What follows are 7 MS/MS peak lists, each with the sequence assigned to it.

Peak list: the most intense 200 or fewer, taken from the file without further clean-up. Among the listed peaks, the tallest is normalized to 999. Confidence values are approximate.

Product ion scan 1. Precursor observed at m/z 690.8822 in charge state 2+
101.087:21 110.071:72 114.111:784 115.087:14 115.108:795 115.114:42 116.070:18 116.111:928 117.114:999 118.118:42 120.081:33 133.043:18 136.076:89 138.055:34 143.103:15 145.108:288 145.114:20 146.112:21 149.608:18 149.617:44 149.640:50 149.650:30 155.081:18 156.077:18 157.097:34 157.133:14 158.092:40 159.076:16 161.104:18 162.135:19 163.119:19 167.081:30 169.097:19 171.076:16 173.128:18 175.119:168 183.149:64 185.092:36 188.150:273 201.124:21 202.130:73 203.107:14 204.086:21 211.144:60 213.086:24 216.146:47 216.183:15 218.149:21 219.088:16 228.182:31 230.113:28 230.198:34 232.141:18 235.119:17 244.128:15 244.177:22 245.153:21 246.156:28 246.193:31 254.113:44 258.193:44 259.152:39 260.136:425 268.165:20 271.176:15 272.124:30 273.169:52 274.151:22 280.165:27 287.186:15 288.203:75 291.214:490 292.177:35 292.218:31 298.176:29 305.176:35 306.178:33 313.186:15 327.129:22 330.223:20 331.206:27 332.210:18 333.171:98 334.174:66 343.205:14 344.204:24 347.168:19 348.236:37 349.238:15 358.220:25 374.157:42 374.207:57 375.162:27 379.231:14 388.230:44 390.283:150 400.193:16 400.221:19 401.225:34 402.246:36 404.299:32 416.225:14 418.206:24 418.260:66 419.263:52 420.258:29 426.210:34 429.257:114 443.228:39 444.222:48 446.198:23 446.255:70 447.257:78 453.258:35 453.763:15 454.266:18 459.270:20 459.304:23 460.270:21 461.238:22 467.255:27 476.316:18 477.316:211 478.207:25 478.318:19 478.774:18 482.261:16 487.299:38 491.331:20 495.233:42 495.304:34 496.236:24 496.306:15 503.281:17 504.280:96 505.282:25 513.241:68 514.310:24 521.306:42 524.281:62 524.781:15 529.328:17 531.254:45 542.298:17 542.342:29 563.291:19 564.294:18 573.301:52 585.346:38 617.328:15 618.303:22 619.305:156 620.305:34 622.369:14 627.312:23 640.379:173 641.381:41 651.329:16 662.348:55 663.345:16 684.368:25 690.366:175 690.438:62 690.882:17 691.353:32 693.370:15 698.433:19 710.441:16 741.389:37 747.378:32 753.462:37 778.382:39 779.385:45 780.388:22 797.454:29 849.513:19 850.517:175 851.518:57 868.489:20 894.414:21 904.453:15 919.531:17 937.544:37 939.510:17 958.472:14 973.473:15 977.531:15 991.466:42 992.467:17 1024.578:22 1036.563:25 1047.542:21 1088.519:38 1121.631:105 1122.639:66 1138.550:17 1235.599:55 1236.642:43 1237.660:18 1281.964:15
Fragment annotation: reporter ion (114.111), reporter ion (115.108), reporter ion (115.114), reporter ion (116.111), reporter ion (117.114), reporter ion iso1 (118.118), imm Y (136.076), whole tag (145.108), whole tag iso1 (146.112), a(1) (232.141), internal PSS-H2O (254.113), b(1) (260.136), internal PSS (272.124), internal SPL-H2O (280.165), y(1) (291.214), y(1) iso1 (292.218), internal SPL (298.176), internal PLY (374.207), y(2) (390.283), a(3) (416.225), b(3)-H2O (426.210), b(3) (444.222), y(3)-H2O (459.304), y(7)-H2O++ (460.270), internal SPLY (461.238), y(3) (477.316), y(3) iso1 (478.318), internal PSSPL (482.261), y(8)-NH3++ (504.280), b(4)-H2O (513.241), b(4) (531.254), y(4)-H2O (622.369), y(4) (640.379), y(4) iso1 (641.381), prec++ (690.882), b(6) (741.389), y(5) (753.462), y(6) (850.517), y(6) iso1 (851.518), b(7) (904.453), y(7)-H2O (919.531), y(7) (937.544), b(8)-H2O (973.473), y(8) (1024.578), y(9) (1121.631), y(9) iso1 (1122.639)
Proposed peptides:
  [+144.1021]-DPSSPLYSVK[+144.1021] (confidence 99%)
PTMs: an iTRAQ 4-plex tag on the N-terminus and an iTRAQ 4-plex tag on K10
Molecular formula: C57[13C]6H101N13[15N]2O19
Error: -3.0 ppm

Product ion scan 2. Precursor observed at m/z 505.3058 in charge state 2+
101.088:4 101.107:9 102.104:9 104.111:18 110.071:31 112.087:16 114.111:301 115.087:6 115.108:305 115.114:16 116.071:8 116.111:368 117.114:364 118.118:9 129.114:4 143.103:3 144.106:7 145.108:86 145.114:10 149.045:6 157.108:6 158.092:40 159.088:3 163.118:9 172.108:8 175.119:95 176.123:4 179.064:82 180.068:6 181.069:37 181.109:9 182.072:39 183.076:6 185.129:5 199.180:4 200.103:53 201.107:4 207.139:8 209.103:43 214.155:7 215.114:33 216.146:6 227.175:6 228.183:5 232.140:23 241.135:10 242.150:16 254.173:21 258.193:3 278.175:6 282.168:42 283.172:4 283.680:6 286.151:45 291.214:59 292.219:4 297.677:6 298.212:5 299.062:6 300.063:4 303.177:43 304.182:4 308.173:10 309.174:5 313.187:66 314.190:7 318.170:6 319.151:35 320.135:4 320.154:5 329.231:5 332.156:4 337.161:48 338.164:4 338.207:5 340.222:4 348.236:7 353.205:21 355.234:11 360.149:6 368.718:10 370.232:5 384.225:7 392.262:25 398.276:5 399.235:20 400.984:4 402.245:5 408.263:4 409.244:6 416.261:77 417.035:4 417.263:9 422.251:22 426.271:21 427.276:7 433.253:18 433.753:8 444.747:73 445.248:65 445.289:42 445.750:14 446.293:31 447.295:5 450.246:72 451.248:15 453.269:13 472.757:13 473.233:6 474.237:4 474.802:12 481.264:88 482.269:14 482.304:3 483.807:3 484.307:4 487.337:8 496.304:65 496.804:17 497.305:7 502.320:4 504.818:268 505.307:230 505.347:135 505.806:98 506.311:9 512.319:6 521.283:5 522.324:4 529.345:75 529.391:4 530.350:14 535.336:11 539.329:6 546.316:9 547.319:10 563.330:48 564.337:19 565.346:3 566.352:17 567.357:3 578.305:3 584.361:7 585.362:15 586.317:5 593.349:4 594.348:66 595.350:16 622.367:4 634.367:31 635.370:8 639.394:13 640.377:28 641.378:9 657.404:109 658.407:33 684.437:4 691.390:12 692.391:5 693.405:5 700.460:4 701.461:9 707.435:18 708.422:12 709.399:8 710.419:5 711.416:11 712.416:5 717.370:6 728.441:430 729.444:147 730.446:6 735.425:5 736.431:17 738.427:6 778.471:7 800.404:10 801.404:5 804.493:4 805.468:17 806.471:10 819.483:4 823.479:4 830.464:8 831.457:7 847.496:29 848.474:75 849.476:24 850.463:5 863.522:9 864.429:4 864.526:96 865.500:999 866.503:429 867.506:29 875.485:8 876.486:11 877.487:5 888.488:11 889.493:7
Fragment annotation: imm H (110.071), imm R-NH3 (112.087), reporter ion (114.111), reporter ion (115.108), reporter ion (115.114), reporter ion (116.111), reporter ion (117.114), reporter ion iso1 (118.118), imm R (129.114), whole tag (145.108), y(1)-H2O (157.108), y(1)-NH3 (158.092), y(1) (175.119), y(1) iso1 (176.123), y(2)-NH3 (215.114), y(2) (232.140), internal IAG (242.150), a(1) (254.173), b(1) (282.168), b(1) iso1 (283.172), y(3)-NH3 (286.151), b(4)++ (297.677), internal IIA (298.212), y(3) (303.177), y(3) iso1 (304.182), internal AQI (313.187), internal AQI iso1 (314.190), b(2) (353.205), internal QII (355.234), y(4)-NH3 (399.235), b(7)-H2O++ (409.244), y(4) (416.261), y(4) iso1 (417.263), internal AQII (426.271), internal AQII iso1 (427.276), a(3) (453.269), b(3) (481.264), b(3) iso1 (482.269), prec-H2O++ (496.304), prec-H2O++ iso1 (496.804), prec-H2O++ iso2 (497.305), prec++ (505.307), prec++ iso1 (505.806), prec++ iso2 (506.311), y(5)-NH3 (512.319), y(5) (529.345), y(5) iso1 (530.350), a(4) (566.352), a(4) iso1 (567.357), b(4) (594.348), b(4) iso1 (595.350), y(6)-NH3 (640.377), y(6)-NH3 iso1 (641.378), y(6) (657.404), y(6) iso1 (658.407), b(5) (707.435), y(7)-NH3 (711.416), y(7)-NH3 iso1 (712.416), y(7) (728.441), y(7) iso1 (729.444), y(7) iso2 (730.446), b(6) (778.471)
Proposed peptides:
  [+144.1021]-HAQIIAGR (confidence 99%)
PTMs: an iTRAQ 4-plex tag on the N-terminus
Molecular formula: C41[13C]3H76N15[15N]O11
Error: +2.0 ppm
Protein: Protein deacetylase HDAC6 (Hdac6, Q9Z2V5)

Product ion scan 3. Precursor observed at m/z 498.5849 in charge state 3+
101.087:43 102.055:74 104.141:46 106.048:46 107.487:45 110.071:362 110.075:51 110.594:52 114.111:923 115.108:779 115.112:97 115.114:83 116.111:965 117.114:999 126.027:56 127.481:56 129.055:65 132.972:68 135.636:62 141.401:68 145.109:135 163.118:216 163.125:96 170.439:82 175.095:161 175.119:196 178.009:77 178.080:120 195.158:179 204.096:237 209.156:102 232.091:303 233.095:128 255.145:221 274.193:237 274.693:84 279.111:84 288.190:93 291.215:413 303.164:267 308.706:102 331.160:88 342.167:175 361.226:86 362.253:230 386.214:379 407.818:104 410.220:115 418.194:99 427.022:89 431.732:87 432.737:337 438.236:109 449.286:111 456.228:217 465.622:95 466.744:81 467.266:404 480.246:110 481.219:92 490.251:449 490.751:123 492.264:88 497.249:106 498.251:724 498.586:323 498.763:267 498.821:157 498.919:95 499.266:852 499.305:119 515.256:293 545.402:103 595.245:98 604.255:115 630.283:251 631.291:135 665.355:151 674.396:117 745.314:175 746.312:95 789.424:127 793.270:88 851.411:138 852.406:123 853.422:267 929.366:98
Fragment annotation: imm E (102.055), reporter ion (114.111), reporter ion (115.108), reporter ion (115.112), reporter ion (115.114), reporter ion (116.111), reporter ion (117.114), whole tag (145.109), y(1) (175.119), b(1)++ (209.156), y(2)-NH3 (255.145), b(3)++ (288.190), y(4) (386.214), b(6)++ (432.737), b(7)++ (490.251), b(7)++ iso1 (490.751), prec+++ (498.586), prec+++ iso1 (498.919), y(5) (515.256), y(6) (630.283), y(6) iso1 (631.291), y(7) (745.314), y(7) iso1 (746.312)
Proposed peptides:
  [+144.1021]-K[+144.1021]ASSSDDEGGPR (confidence 99%)
PTMs: an iTRAQ 4-plex tag on the N-terminus and an iTRAQ 4-plex tag on K1
Molecular formula: C54[13C]6H100N18[15N]2O24
Error: -2.2 ppm
Protein: A-kinase anchor protein 12 (Akap12, Q9WTQ5)

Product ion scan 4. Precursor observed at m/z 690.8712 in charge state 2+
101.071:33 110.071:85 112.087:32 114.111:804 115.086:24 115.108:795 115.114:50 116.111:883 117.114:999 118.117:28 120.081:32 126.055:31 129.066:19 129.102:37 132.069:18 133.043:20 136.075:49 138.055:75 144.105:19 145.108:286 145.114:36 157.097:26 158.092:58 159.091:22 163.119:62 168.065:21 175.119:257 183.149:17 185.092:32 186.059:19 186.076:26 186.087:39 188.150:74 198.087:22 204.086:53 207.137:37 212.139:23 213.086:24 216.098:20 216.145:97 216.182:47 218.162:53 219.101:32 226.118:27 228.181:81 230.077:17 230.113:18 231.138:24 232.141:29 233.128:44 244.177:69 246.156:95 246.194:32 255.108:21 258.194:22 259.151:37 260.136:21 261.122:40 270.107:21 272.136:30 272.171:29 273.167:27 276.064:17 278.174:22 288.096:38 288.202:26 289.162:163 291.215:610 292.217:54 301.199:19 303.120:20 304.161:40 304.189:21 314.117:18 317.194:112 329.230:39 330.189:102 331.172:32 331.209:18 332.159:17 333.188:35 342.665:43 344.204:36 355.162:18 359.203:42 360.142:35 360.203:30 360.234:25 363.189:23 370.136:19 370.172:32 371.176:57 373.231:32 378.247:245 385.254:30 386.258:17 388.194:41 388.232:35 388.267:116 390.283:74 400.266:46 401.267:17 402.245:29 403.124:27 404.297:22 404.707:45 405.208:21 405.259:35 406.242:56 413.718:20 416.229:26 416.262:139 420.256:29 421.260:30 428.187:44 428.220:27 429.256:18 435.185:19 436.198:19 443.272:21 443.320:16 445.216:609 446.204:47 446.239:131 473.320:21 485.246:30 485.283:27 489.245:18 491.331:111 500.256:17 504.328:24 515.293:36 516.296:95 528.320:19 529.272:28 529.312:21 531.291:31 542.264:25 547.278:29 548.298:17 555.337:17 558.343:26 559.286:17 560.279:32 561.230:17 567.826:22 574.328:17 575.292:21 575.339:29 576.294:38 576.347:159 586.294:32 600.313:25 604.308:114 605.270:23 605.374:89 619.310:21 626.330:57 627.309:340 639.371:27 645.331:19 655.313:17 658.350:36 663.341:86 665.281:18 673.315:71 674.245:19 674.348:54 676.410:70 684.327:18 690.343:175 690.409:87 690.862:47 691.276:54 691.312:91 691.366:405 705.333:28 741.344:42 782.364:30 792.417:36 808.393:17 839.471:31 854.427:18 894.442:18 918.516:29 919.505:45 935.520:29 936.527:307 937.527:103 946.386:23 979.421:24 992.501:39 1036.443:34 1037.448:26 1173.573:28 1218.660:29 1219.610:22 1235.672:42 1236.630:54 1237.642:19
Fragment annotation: reporter ion (114.111), reporter ion (115.108), reporter ion (115.114), reporter ion (116.111), reporter ion (117.114), reporter ion iso1 (118.117), imm Y (136.075), whole tag (145.108), a(1) (188.150), b(1) (216.145), y(1) (291.215), y(1) iso1 (292.217), b(2) (330.189), internal PYA (332.159), y(2)-H2O (360.234), y(2) (378.247), b(3)-NH3 (428.187), b(3) (445.216), internal PYAN (446.204), y(3)-H2O (473.320), y(3) (491.331), b(4) (542.264), internal PYANL (559.286), y(4) (605.374), y(5) (676.410), b(5) (705.333), y(6) (839.471), y(7)-H2O (918.516), y(7)-NH3 (919.505), y(7) (936.527), y(7) iso1 (937.527)
Proposed peptides:
  [+144.1021]-ANDPYANLSK[+144.1021] (confidence 99%)
PTMs: an iTRAQ 4-plex tag on the N-terminus and an iTRAQ 4-plex tag on K10
Molecular formula: C55[13C]6H97N15[15N]2O19
Error: -0.7 ppm
Protein: ATP-binding cassette sub-family F member 1 (Abcf1, Q6P542)

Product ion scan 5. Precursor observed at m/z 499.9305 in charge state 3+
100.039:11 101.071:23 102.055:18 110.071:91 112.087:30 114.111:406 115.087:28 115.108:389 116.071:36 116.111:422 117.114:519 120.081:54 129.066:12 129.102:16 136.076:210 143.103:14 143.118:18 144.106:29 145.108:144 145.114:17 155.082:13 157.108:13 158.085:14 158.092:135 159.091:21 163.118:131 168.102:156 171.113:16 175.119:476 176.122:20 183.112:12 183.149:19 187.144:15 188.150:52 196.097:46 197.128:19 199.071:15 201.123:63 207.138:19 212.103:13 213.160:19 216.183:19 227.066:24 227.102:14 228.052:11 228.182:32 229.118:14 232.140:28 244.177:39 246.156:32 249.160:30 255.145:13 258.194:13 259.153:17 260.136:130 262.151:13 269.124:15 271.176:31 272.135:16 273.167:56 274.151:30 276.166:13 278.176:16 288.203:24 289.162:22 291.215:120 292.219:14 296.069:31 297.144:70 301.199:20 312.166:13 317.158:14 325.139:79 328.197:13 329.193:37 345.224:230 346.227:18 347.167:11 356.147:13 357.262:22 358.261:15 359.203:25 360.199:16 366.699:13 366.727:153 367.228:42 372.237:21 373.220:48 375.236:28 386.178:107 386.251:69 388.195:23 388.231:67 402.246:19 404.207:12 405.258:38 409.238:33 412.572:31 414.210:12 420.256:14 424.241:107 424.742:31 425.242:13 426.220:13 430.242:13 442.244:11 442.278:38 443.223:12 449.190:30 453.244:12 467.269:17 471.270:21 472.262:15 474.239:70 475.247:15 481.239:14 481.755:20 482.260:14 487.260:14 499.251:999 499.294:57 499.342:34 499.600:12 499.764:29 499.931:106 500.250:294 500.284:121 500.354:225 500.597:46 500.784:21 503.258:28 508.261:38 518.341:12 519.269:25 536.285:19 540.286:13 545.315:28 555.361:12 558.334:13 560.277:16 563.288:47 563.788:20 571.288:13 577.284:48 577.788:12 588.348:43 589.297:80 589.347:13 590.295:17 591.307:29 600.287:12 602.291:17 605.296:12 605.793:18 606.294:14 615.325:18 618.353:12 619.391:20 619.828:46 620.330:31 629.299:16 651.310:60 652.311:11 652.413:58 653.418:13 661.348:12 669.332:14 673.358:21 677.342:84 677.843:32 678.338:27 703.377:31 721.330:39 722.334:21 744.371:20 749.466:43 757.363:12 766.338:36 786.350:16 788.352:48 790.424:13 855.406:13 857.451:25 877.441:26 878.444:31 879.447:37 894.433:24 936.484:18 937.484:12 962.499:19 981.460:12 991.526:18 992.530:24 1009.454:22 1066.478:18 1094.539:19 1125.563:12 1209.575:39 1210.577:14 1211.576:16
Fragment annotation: imm R-NH3 (112.087), reporter ion (114.111), reporter ion (115.108), reporter ion (116.111), reporter ion (117.114), imm Y (136.076), whole tag (145.108), y(1)-H2O (157.108), y(1)-NH3 (158.092), y(1) (175.119), y(1) iso1 (176.122), a(1) (232.140), b(1) (260.136), y(2)-NH3 (271.176), y(2) (288.203), y(3)-NH3 (328.197), y(3) (345.224), y(3) iso1 (346.227), y(5)++ (366.727), y(5)++ iso1 (367.228), b(2) (373.220), y(6)++ (424.241), y(6)++ iso1 (424.742), y(6)++ iso2 (425.242), y(4)-H2O (442.244), y(4)-NH3 (443.223), y(7)++ (481.755), y(7)++ iso1 (482.260), prec+++ (499.931), internal DDK[+144.1021] (503.258), b(3) (536.285), internal K[+144.1021]DGL (558.334), internal DK[+144.1021]DG (560.277), y(8)++ (563.288), y(8)++ iso1 (563.788), b(7)++ (577.284), b(7)++ iso1 (577.788), b(8)++ (605.793), b(8)++ iso1 (606.294), y(9)++ (619.828), y(9)++ iso1 (620.330), b(4) (651.310), b(4) iso1 (652.311), b(5) (766.338), y(7) (962.499), y(8) (1125.563)
Proposed peptides:
  [+144.1021]-DLYDDK[+144.1021]DGLR (confidence 99%)
PTMs: an iTRAQ 4-plex tag on the N-terminus and an iTRAQ 4-plex tag on K6
Molecular formula: C59[13C]6H104N16[15N]2O22
Error: -1.2 ppm
Protein: Splicing factor 3A subunit 3 (Sf3a3, Q9D554)

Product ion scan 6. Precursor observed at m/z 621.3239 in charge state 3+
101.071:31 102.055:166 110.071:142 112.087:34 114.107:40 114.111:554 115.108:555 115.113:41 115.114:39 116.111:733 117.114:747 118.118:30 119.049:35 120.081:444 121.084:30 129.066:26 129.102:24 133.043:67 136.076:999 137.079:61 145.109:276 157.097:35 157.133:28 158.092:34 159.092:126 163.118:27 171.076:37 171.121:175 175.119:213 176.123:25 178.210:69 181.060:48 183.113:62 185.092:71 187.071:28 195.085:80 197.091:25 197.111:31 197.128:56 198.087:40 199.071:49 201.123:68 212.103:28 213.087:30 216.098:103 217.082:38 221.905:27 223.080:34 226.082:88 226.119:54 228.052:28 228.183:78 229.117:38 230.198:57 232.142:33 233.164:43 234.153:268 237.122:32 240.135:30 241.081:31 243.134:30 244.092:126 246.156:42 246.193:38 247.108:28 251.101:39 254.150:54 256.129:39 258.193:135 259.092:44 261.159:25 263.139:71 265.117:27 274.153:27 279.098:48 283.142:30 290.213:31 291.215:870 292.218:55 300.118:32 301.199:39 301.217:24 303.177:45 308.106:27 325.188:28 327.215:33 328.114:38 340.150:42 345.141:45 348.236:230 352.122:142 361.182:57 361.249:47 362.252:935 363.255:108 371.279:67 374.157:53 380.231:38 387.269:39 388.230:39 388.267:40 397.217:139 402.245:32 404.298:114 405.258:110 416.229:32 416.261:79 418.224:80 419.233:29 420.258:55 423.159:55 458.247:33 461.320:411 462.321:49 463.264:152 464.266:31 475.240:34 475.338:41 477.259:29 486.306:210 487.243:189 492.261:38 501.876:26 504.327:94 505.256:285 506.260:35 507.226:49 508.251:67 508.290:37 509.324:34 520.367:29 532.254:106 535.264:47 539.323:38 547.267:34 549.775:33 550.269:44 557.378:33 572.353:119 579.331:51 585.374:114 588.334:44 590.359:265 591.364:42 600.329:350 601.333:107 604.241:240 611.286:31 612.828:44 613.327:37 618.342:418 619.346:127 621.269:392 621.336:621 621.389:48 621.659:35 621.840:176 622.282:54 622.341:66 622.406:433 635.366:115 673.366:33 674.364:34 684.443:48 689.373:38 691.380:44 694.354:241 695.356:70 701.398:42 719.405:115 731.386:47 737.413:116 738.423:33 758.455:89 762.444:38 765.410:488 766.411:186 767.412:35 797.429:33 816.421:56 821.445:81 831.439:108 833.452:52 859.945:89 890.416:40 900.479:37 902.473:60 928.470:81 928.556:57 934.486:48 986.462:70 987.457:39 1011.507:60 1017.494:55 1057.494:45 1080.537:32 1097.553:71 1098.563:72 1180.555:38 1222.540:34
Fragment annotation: imm E (102.055), reporter ion (114.107), reporter ion (114.111), reporter ion (115.108), reporter ion (115.113), reporter ion (115.114), reporter ion (116.111), reporter ion (117.114), reporter ion iso1 (118.118), imm F (120.081), imm F iso1 (121.084), imm C(cam) (133.043), imm Y (136.076), imm Y iso1 (137.079), whole tag (145.109), internal SL-H2O (183.113), internal TN-H2O (198.087), internal SL (201.123), internal TN (216.098), internal NE-H2O (226.082), internal EV (229.117), a(1) (230.198), internal LF-CO (233.164), internal YT-CO (237.122), internal EE-H2O (241.081), internal NE (244.092), internal YT-H2O (247.108), b(1) (258.193), internal EE (259.092), internal LF (261.159), internal YT (265.117), y(1) (291.215), y(1) iso1 (292.218), internal TNE (345.141), y(2) (362.252), y(2) iso1 (363.255), b(2) (418.224), y(3) (461.320), y(3) iso1 (462.321), a(3) (477.259), b(3)-H2O (487.243), b(3) (505.256), b(3) iso1 (506.260), y(4)-H2O (572.353), y(4) (590.359), y(4) iso1 (591.364), b(4)-H2O (600.329), b(4)-H2O iso1 (601.333), b(4) (618.342), b(4) iso1 (619.346), y(5)-H2O (701.398), y(5) (719.405), a(5) (737.413), a(5) iso1 (738.423), b(5) (765.410), b(5) iso1 (766.411), b(5) iso2 (767.412), y(6)-NH3 (816.421), y(6) (833.452), a(6) (900.479), b(6) (928.470), b(7)-H2O (1011.507), y(8)-NH3 (1080.537), y(8) (1097.553), y(8) iso1 (1098.563)
Proposed peptides:
  [+144.1021]-LC[+57.0215]SLFYTNEEVAK[+144.1021] (confidence 99%)
PTMs: an iTRAQ 4-plex tag on the N-terminus, carbamidomethylation on C2 and an iTRAQ 4-plex tag on K13
Molecular formula: C78[13C]6H132N18[15N]2O25S
Error: -2.0 ppm
Protein: Matrin-3 (Matr3, Q8K310)

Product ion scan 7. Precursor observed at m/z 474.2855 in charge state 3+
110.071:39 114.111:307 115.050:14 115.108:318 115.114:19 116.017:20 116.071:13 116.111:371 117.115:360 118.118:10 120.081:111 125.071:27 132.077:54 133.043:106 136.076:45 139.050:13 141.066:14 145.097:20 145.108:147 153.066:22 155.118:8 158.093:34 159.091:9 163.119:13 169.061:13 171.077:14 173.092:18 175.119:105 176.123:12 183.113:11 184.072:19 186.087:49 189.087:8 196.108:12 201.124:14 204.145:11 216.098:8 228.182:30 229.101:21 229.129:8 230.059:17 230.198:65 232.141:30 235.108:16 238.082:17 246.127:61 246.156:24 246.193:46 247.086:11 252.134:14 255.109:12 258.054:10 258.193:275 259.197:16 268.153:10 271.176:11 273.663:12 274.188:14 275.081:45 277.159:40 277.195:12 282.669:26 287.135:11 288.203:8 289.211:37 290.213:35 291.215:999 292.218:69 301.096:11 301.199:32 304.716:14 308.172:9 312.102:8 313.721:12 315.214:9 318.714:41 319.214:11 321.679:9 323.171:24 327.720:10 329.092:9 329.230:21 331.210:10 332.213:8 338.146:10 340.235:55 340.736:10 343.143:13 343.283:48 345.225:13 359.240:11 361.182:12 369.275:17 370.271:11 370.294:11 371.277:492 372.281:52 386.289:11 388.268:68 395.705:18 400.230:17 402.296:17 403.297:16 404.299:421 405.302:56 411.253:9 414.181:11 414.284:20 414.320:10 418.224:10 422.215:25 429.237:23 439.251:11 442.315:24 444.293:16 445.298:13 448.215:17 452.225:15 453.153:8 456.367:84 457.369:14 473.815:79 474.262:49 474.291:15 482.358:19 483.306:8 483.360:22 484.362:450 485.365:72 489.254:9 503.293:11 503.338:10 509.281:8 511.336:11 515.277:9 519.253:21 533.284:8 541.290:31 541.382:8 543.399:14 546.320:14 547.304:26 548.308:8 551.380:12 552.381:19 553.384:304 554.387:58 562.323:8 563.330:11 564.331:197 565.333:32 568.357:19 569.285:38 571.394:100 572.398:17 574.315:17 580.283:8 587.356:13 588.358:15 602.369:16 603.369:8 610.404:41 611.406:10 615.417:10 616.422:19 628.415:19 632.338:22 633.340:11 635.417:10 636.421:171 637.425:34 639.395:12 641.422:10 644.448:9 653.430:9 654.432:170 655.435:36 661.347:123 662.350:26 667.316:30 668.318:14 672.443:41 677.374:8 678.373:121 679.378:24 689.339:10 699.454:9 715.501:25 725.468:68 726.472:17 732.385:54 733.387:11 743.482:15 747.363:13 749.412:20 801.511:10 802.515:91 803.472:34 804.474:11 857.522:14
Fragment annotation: reporter ion (114.111), reporter ion (115.108), reporter ion (115.114), reporter ion (116.111), reporter ion (117.115), reporter ion iso1 (118.118), imm C(cam) (133.043), internal TA-CO (145.097), whole tag (145.108), internal AN-CO (158.093), internal ST-H2O (171.077), internal TA (173.092), internal LS-H2O (183.113), internal AN (186.087), internal ST (189.087), internal LS (201.124), a(1) (230.198), internal NC[+57.0215]-CO (247.086), b(1) (258.193), b(1) iso1 (259.197), y(1)-NH3 (274.188), internal NC[+57.0215] (275.081), y(3)++ (282.669), internal TAN (287.135), y(1) (291.215), y(1) iso1 (292.218), a(2) (343.283), b(2) (371.277), b(2) iso1 (372.281), y(2)-H2O (386.289), y(2) (404.299), y(2) iso1 (405.302), a(3) (456.367), a(3) iso1 (457.369), b(3) (484.362), b(3) iso1 (485.365), a(4) (543.399), y(3)-H2O (546.320), y(3)-NH3 (547.304), y(3)-NH3 iso1 (548.308), b(4)-H2O (553.384), b(4)-H2O iso1 (554.387), y(3) (564.331), y(3) iso1 (565.333), b(4) (571.394), b(4) iso1 (572.398), a(5) (644.448), b(5)-H2O (654.432), b(5)-H2O iso1 (655.435), y(4)-NH3 (661.347), y(4)-NH3 iso1 (662.350), b(5) (672.443), y(4) (678.373), y(4) iso1 (679.378), b(6)-H2O (725.468), b(6)-H2O iso1 (726.472), y(5)-NH3 (732.385), y(5)-NH3 iso1 (733.387), b(6) (743.482), y(5) (749.412), b(7) (857.522)
Proposed peptides:
  [+144.1021]-LILSTANC[+57.0215]LK[+144.1021] (confidence 99%)
PTMs: an iTRAQ 4-plex tag on the N-terminus, carbamidomethylation on C8 and an iTRAQ 4-plex tag on K10
Molecular formula: C57[13C]6H113N15[15N]2O17S
Error: -1.1 ppm

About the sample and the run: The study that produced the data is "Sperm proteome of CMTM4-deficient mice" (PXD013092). The sample was prepared from Mus musculus. Sample conditions: material: sperm; itraq mix: Cmtm4 knockout and wild type. The digestion used trypsin. The instrument used was Q Exactive.